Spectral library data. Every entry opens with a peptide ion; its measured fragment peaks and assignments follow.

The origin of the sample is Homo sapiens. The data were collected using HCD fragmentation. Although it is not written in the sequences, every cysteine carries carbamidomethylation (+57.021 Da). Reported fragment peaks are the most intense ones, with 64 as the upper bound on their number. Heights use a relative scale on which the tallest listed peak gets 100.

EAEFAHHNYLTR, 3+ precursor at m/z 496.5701
110.0721 48 imm(H)
110.3349 6
110.3416 18
111.0397 5
111.0448 63
117.6172 6
120.0812 68 imm(F)
122.0812 11
129.0549 64
136.0758 14 imm(Y)
141.9139 7
155.0817 56
173.0918 17 a2
173.3335 7
183.0767 19 b2-H2O
209.1028 19 internal AH
276.1642 15 y2
281.8302 9
389.2510 25 y3
402.2115 45 y6++
453.2255 19
456.5907 11
460.2014 12 internal AHHN
470.7383 22 y7++
471.2417 39
490.5693 18 precursor-H2O+++
506.2613 15 y8++
552.3127 22 y4
579.7978 36 y9++
581.7428 12
635.3171 12 y10-H2O++
666.3552 100 y5
767.8755 13
803.4136 95 y6
1057.7159 13
1058.8146 13
1396.6658 16
Certainty: 99%